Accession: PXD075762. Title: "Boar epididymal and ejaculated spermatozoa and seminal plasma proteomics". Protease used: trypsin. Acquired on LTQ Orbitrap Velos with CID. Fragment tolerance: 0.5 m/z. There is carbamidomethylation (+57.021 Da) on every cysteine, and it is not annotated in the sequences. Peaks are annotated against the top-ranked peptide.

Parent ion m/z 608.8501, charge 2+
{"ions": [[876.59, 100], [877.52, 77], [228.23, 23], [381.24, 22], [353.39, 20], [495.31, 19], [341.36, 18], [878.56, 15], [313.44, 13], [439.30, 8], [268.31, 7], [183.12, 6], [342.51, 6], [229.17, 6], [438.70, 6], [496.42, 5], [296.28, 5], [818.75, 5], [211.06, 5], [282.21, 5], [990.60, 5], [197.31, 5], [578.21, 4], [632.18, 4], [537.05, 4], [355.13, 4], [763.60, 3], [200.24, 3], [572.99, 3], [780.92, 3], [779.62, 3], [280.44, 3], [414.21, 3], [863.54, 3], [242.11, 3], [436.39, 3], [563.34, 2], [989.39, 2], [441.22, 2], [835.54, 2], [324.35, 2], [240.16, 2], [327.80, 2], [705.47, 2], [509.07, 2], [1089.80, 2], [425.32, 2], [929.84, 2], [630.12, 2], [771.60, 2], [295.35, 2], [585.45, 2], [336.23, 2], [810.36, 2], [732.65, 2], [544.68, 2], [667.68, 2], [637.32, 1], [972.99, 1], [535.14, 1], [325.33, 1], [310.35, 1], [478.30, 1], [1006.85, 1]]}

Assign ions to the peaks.
- a3, 200.24
- b3, 228.23
- a4, 313.44
- b4, 341.36
- y7-H2O++, 381.24
- y9++, 495.31
- y7, 779.62
- y8, 876.59

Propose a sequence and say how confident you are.
GAVIPFGESVLK, 99%

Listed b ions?
b3 and b4.

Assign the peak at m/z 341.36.
That's b4 at m/z 341.36, in other words the first 4 residues (GAVI), charge 1+.